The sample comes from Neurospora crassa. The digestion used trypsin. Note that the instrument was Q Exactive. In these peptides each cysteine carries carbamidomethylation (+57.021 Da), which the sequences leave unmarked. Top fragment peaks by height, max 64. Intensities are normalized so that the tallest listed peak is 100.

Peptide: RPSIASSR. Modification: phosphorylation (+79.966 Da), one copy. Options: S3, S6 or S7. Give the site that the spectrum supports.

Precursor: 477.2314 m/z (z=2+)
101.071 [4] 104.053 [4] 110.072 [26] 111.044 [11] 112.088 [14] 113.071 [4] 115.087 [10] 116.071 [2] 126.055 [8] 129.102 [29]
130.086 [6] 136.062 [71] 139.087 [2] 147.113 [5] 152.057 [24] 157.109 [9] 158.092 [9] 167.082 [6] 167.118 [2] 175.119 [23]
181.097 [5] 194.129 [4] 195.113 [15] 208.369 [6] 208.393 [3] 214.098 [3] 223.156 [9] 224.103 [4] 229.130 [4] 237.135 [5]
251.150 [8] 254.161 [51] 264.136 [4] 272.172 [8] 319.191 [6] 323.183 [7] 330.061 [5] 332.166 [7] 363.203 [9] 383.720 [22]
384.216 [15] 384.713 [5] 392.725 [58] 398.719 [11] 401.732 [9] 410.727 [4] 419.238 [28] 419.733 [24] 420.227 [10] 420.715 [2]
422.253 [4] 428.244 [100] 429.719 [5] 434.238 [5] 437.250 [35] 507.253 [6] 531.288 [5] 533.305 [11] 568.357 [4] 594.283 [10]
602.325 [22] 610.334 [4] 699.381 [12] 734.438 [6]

Ion(s) y(4) at 420.227 and y(5) at 533.305: match for S3, no match for S6. S3 accounts for y(4) at 420.227 and y(5) at 533.305, which S7 cannot do. S3 is the site: RPS[+79.9663]IASSR.

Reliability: near certain, 98%
Interpreted peaks:
R-NH3 immonium: 112.088
y(1)-H2O: 157.109
y(1)-NH3: 158.092
y(1): 175.119
b(2)-NH3: 237.135
b(2): 254.161
b(3)-H3PO4: 323.183
y(4): 420.227
precursor-H3PO4 2+: 428.244
y(5): 533.305
y(6)-H3PO4: 602.325
y(7)-H3PO4: 699.381